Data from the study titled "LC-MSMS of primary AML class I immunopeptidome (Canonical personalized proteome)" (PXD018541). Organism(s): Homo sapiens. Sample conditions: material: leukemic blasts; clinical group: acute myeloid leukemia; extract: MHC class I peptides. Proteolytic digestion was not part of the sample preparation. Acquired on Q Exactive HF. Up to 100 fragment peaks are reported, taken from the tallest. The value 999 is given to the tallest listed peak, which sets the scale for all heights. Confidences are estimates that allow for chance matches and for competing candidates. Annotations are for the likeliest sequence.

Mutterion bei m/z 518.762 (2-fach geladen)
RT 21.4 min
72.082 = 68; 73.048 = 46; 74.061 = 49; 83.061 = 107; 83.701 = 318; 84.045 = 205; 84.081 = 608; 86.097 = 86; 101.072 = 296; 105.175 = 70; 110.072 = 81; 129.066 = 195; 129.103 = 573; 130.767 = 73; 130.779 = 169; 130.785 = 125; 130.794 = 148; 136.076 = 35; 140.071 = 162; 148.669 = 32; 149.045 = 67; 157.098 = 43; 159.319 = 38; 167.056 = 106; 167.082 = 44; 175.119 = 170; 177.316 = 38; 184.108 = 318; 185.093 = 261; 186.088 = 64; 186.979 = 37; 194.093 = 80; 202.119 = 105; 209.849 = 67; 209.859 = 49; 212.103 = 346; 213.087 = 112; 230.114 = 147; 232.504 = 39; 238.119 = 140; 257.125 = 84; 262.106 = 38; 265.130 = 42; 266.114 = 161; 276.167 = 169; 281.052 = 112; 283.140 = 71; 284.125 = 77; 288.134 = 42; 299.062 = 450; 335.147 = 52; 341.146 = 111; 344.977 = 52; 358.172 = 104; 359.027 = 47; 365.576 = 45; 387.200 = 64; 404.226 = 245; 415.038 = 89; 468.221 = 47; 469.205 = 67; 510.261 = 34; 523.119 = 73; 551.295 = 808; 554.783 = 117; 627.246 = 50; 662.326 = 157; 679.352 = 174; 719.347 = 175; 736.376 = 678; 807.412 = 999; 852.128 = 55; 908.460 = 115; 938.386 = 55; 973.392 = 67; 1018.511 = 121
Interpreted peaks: 175.119 -> y1, 276.167 -> y2, 404.226 -> y3, 551.295 -> y4, 679.352 -> y5, 736.376 -> y6, 807.412 -> y7, 908.460 -> y8, 230.114 -> b2, 358.172 -> b4, 387.200 -> y3-NH3, 662.326 -> y5-NH3, 719.347 -> y6-NH3, 212.103 -> b2-H2O, 213.087 -> b2-NH3, 283.140 -> b3-H2O, 284.125 -> b3-NH3, 341.146 -> b4-NH3, 468.221 -> b5-H2O, 469.205 -> b5-NH3, 101.072 -> a1, 202.119 -> a2, 129.066 -> internal-AG, 186.088 -> internal-GQ, 257.125 -> internal-AGQ, 74.061 -> immonium T, 84.045 -> immonium Q-NH3
Putative IDs:
* QTAGQFQTR [99%]
Modified residues: none | Theoretical neutral mass: 1035.5098 Da | Matched intensity: 50% | Bonds covered: 8 of 8 | From protein: Aryl hydrocarbon receptor nuclear translocator (ARNT, P27540) | Position in protein: 710-718 | Observed mass: 1035.509 Da